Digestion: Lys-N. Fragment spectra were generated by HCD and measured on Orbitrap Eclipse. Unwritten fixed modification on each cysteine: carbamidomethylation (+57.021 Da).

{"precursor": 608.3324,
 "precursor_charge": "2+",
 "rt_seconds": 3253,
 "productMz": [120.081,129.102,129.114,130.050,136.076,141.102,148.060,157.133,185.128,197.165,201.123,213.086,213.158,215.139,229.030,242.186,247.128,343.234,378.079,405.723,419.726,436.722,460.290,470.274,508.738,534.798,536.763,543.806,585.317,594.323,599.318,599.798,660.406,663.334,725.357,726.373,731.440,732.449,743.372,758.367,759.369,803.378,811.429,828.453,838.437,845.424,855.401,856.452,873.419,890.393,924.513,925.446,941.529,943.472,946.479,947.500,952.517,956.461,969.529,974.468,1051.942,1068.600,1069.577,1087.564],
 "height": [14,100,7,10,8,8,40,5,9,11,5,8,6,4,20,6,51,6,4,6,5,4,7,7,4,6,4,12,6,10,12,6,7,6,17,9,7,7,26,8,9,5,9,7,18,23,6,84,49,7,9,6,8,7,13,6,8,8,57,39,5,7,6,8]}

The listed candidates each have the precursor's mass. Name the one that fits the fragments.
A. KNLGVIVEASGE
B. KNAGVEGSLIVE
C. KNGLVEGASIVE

B

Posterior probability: 99%
Ions assigned: y1-18 at 130.05, y1 at 148.06, y2 at 247.13, b9-18^2 at 419.73, b5 at 470.27, b11^2 at 534.80, b6 at 599.32, b8-18 at 725.36, b8 at 743.37, a9 at 828.45, b9-18 at 838.44, b9 at 856.45, b10-17 at 952.52, b10 at 969.53, b11 at 1068.60, y11 at 1087.56